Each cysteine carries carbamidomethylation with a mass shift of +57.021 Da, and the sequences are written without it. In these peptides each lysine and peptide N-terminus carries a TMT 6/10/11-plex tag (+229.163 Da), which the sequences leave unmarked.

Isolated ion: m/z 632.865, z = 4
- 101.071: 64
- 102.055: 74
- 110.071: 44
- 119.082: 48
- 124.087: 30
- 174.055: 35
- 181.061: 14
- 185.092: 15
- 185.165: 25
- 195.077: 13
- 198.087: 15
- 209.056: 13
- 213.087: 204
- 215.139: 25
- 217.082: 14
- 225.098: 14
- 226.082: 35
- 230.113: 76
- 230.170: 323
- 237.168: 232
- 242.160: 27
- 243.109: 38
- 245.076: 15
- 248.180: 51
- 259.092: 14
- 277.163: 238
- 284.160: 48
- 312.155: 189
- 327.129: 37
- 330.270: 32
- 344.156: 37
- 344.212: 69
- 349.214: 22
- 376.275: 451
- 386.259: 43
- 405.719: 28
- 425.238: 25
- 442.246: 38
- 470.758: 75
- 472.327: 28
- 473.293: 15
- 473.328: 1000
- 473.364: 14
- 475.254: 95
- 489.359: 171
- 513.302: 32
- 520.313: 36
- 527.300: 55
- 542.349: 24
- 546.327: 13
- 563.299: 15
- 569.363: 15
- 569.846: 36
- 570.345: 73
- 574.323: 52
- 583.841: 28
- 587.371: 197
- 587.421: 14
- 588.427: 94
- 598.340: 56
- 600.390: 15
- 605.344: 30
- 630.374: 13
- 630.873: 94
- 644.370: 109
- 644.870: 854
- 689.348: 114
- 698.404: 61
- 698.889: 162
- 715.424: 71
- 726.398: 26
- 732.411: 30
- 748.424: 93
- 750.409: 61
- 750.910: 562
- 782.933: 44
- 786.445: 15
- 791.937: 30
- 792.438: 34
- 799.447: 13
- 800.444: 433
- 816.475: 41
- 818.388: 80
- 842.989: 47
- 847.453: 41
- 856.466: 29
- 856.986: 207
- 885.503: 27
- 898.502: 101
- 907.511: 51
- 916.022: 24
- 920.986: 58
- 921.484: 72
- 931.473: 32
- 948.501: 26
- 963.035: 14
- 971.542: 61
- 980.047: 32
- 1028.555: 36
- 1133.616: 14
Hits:
  NMVDELKPDVITQNPK (0.99)
PTMs: only the fixed ones; Chemical formula: C103[13C]12H193N24[15N]3O33S; Cleavages seen: 14 of 15; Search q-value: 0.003; Source protein: Small ribosomal subunit protein RACK1 (A0A0N9EIN2); Position in protein: 265-280; Neutral mass: 2527.431 Da
Fragment ions:
101.071 → immonium Q
102.055 → immonium E
185.092 → internal PD-CO
213.087 → internal PD
215.139 → internal IT
217.082 → internal DE-CO
230.113 → internal TQ
230.170 → tag ion
237.168 → y2++
243.109 → internal QN
245.076 → internal DE
312.155 → internal PDV
344.156 → internal TQN
344.212 → b1
376.275 → y1
425.238 → internal PDVI
473.328 → y2
475.254 → b2
546.327 → a3
569.363 → y3-H2O
570.345 → y3-NH3
574.323 → b3
587.371 → y3
600.390 → internal ELK
644.870 → b7++
689.348 → b4
698.404 → y4-NH3
715.424 → y4
750.910 → b9++
791.937 → b10-NH3++
792.438 → b10-NH3++ 13C
799.447 → y5-NH3
800.444 → b10++
816.475 → y5
818.388 → b5
856.986 → b11++
898.502 → b12-H2O++
907.511 → b12++
931.473 → b6
971.542 → b13++
1028.555 → b14++

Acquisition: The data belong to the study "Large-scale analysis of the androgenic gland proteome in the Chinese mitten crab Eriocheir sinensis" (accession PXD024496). The origin of the sample is Eriocheir sinensis. Sample details: material: androgenic gland. The proteins underwent trypsin digestion. Spectra were acquired by HCD fragmentation; the instrument was Q Exactive HF.